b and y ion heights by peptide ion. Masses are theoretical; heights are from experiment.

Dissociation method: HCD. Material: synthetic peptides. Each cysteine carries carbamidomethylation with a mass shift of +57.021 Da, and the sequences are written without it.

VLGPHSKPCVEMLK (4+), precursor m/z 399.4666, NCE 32
147.113 100 = y1
213.160 10 = b2
260.197 24 = y2
391.237 13 = y3
410.211 39 = y10³⁺
438.720 27 = y7²⁺
442.562 50 = y11³⁺
445.890 3 = b12³⁺
461.569 55 = y12³⁺
488.755 6 = b9²⁺
499.264 19 = y13³⁺
502.767 5 = y8²⁺
520.280 15 = y4
538.289 5 = b10²⁺
546.283 15 = y9²⁺
614.812 42 = y10²⁺
619.348 8 = y5
663.339 9 = y11²⁺
691.850 13 = y12²⁺
779.379 8 = y6
876.432 44 = y7
1004.527 5 = y8
1091.559 10 = y9

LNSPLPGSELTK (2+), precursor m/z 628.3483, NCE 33
147.113 12 = y1
228.134 34 = b2
248.160 3 = y2
315.166 15 = b3
361.245 3 = y3
366.200 10 = y7²⁺
412.219 2 = b4
422.742 2 = y8²⁺
471.269 7 = y9²⁺
490.287 3 = y4
514.785 6 = y10²⁺
525.303 2 = b5
634.341 5 = y6
731.393 100 = y7
844.477 9 = y8
941.530 31 = y9
1028.562 17 = y10
1142.605 4 = y11

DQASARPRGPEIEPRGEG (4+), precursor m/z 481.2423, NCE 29
244.093 8 = b2
258.132 4 = y5²⁺
315.130 1 = b3
389.195 1 = b11³⁺
469.904 1 = b13³⁺
470.241 1 = b9²⁺
507.602 2 = y14³⁺
515.257 25 = y5
536.613 20 = y15³⁺
554.289 2 = b15³⁺
560.292 100 = y16³⁺
583.289 10 = b11²⁺
602.978 6 = y17³⁺
616.310 1 = b17³⁺
639.831 5 = b12²⁺
644.300 3 = y6
647.331 2 = y12²⁺
704.352 1 = b13²⁺
757.384 1 = y7

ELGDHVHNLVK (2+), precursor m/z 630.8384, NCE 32
147.113 82 = y1
243.134 13 = b2
246.181 51 = y2
359.265 13 = y3
394.688 6 = b7²⁺
415.182 5 = b4
423.751 37 = y7²⁺
451.709 100 = b8²⁺
473.308 27 = y4
481.264 11 = y8²⁺
508.251 72 = b9²⁺
509.775 44 = y9²⁺
552.241 21 = b5
557.786 11 = b10²⁺
566.317 28 = y10²⁺
610.367 51 = y5
651.310 23 = b6
709.436 32 = y6
788.369 19 = b7
846.494 21 = y7
902.411 36 = b8
1015.496 35 = b9
1018.543 37 = y9
1114.564 21 = b10

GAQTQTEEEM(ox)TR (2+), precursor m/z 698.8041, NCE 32
129.066 30 = b2
175.119 8 = y1
257.124 40 = b3
276.167 10 = y2
358.172 35 = b4
423.202 16 = y3
456.192 1 = y7²⁺
486.231 5 = b5
520.222 2 = y8²⁺
552.245 28 = y4
570.745 2 = y9²⁺
587.278 4 = b6
634.775 2 = y10²⁺
681.287 59 = y5
716.321 1 = b7
810.330 43 = y6
845.364 1 = b8
911.378 100 = y7
1039.436 40 = y8
1140.484 52 = y9
1268.542 2 = y10

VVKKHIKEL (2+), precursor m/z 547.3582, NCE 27
389.239 67 = y3
417.290 66 = b7²⁺
448.290 83 = y7²⁺
481.811 100 = b8²⁺
497.824 56 = y8²⁺
705.477 69 = b6
767.477 57 = y6
895.572 91 = y7

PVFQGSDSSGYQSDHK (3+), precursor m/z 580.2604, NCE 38
147.113 18 = y1
197.128 79 = b2
200.103 2 = y3²⁺
284.172 100 = y2
307.648 2 = y5²⁺
344.197 23 = b3
389.180 6 = y6²⁺
399.199 17 = y3
417.691 8 = y7²⁺
461.207 10 = y8²⁺
472.255 24 = b4
486.231 57 = y4
504.723 6 = y9²⁺
529.277 17 = b5
562.236 2 = y10²⁺
605.752 2 = y11²⁺
614.289 34 = y5
616.309 6 = b6
634.263 5 = y12²⁺
698.292 1 = y13²⁺
731.336 22 = b7
777.353 19 = y6
818.368 6 = b8
834.374 45 = y7
905.400 3 = b9
921.406 21 = y8
962.421 4 = b10
1008.438 11 = y9
1123.465 6 = y10
1210.497 4 = y11
1267.519 17 = y12

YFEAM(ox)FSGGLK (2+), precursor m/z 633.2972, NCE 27
147.113 15 = y1
260.197 4 = y2
311.139 54 = b2
317.218 2 = y3
374.240 7 = y4
378.191 3 = y7²⁺
413.710 3 = y8²⁺
440.182 16 = b3
461.272 12 = y5
478.231 3 = y9²⁺
511.219 5 = b4
551.766 18 = y10²⁺
608.340 23 = y6
658.254 2 = b5
755.376 23 = y7
805.323 1 = b6
826.413 51 = y8
955.455 100 = y9
1102.524 14 = y10

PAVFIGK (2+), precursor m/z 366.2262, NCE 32
147.113 37 = y1
169.097 88 = b2
204.134 100 = y2
268.166 51 = b3
317.218 66 = y3
415.234 22 = b4
464.287 42 = y4
563.355 28 = y5
634.392 41 = y6

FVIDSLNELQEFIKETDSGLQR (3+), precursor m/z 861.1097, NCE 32
175.119 34 = y1
247.144 100 = b2
303.178 5 = y2
360.228 5 = b3
473.283 7 = y4
475.255 4 = b4
517.267 7 = y9²⁺
560.315 72 = y5
562.287 4 = b5
647.344 6 = y11²⁺
675.342 16 = y6
711.865 7 = y12²⁺
775.894 6 = y13²⁺
776.390 31 = y7
832.436 30 = y14²⁺
896.957 18 = y15²⁺
903.470 8 = b15²⁺
905.432 42 = y8
953.979 33 = y16²⁺
953.993 33 = b16²⁺
1010.521 17 = y17²⁺
1011.507 18 = b17²⁺
1033.527 60 = y9
1054.037 33 = y18²⁺
1111.550 48 = y19²⁺
1146.611 29 = y10
1159.599 13 = b10
1168.092 49 = y20²⁺
1293.680 27 = y11
1422.722 32 = y12
1550.781 26 = y13
1663.865 12 = y14

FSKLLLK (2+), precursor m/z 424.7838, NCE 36
147.113 100 = y1
235.108 16 = b2
260.197 66 = y2
295.189 2 = b5²⁺
307.734 4 = y5²⁺
351.250 12 = y6²⁺
363.203 14 = b3
373.281 50 = y3
476.287 40 = b4
486.365 51 = y4
589.371 16 = b5
614.460 25 = y5
701.492 48 = y6

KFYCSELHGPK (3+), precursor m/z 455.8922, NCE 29
147.113 28 = y1
219.627 32 = y4²⁺
244.166 28 = y2
276.169 37 = y5²⁺
276.171 37 = b2
301.187 100 = y3
384.206 3 = y7²⁺
438.246 72 = y4
439.234 32 = b3
464.221 48 = y8²⁺
533.245 39 = b8²⁺
545.753 62 = y9²⁺
551.330 60 = y5
561.755 21 = b9²⁺
599.265 13 = b4
610.282 10 = b10²⁺
619.287 63 = y10²⁺
680.373 35 = y6
686.297 12 = b5
767.405 98 = y7
815.339 21 = b6
927.435 97 = y8
928.423 59 = b7
1090.499 11 = y9